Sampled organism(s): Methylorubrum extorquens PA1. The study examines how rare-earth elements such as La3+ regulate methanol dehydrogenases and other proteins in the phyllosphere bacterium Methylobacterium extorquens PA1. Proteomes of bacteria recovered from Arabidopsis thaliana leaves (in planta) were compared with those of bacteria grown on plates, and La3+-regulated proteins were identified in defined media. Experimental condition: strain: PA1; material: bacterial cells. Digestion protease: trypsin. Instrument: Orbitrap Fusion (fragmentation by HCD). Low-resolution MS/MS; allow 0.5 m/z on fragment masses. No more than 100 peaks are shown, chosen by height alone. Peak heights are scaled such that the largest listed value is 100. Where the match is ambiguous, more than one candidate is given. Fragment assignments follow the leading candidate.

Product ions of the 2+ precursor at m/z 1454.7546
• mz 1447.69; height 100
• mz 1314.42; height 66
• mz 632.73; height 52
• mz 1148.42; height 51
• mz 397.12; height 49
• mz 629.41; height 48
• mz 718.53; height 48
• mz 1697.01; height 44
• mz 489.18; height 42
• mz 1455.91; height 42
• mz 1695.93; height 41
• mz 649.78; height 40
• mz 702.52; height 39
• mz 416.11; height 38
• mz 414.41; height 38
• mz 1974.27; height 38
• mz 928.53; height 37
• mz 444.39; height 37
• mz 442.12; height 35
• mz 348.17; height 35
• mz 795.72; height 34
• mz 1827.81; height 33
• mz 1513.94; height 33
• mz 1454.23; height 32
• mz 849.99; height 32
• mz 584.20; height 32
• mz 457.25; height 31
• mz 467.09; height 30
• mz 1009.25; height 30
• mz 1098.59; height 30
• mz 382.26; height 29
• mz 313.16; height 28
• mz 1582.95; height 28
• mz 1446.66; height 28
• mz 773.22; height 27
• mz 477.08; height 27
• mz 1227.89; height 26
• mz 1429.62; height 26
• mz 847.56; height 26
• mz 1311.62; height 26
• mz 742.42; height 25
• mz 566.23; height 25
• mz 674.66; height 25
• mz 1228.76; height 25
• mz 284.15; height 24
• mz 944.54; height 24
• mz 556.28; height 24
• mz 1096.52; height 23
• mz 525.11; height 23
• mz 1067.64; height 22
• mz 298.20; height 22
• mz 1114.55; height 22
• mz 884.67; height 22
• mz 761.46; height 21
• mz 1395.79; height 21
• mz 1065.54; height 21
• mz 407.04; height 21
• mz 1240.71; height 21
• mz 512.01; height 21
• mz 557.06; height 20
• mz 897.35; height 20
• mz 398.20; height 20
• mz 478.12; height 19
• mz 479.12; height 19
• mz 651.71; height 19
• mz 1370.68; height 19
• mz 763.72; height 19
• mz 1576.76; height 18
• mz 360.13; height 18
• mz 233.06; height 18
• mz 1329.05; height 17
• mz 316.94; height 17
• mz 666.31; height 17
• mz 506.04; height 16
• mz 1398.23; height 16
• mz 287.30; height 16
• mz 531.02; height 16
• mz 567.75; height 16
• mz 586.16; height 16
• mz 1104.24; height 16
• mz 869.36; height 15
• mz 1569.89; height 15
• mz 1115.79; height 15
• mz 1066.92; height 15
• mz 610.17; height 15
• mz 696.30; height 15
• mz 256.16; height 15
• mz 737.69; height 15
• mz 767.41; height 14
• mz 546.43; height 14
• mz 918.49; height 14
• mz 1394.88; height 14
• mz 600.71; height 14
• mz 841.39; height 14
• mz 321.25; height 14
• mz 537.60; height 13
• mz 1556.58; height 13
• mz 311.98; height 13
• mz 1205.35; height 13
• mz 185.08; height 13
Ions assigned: 718.53 = y6, 847.56 = y7, 918.49 = y8, 1227.89 = y11, 1329.05 = y12, 1695.93 = y16, 444.39 = b5, 1114.55 = b10, 284.15 = b3-H2O, 869.36 = b8-H2O, 1096.52 = b10-H2O, 1228.76 = y11 iso1, 1697.01 = y16 iso1
Candidates, best first:
1. VSDAAAWWQVVNGPVTPVIAEPDFIAR: probable
Formula: C135H202N34O38; Precursor error: +0.9 ppm; Bonds covered: 8 of 26; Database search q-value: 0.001; Precursor neutral mass: 2907.495 Da